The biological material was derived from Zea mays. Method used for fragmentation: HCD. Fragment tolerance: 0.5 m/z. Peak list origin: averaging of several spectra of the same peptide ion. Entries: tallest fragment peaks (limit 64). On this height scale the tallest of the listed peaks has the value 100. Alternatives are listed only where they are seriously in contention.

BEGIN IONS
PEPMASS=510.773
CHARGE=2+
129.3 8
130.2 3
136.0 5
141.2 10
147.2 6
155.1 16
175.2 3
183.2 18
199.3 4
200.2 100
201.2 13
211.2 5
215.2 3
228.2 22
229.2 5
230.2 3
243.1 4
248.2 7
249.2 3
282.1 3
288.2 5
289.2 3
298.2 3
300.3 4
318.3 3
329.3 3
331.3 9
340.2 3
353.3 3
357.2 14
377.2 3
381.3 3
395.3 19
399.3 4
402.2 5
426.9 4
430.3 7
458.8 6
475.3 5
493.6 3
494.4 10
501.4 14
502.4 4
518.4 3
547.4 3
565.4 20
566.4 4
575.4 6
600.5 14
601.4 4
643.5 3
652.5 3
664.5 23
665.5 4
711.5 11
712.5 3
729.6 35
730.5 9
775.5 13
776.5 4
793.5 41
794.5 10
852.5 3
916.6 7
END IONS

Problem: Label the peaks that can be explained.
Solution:
m/z 147.2: y1
m/z 248.2: y2
m/z 395.3: y3
m/z 494.4: y4
m/z 565.4: y5
m/z 664.5: y6
m/z 793.5: y7
m/z 228.2: b2
m/z 357.2: b3
m/z 377.2: y3-H2O
m/z 547.4: y5-H2O
m/z 775.5: y7-H2O
m/z 211.2: b2-NH3
m/z 340.2: b3-NH3
m/z 200.2: a2
m/z 329.3: a3
m/z 566.4: y5 isotope
m/z 665.5: y6 isotope
m/z 794.5: y7 isotope

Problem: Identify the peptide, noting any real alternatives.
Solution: NIEVAVM[Oxidation]TK
Est. probability: 0.99
Competing matches: none

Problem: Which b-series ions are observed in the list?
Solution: b2 and b3.

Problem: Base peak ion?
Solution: m/z: 200.2 | Ion: a2 | Description: the first 2 residues (NI), charge 1+, minus CO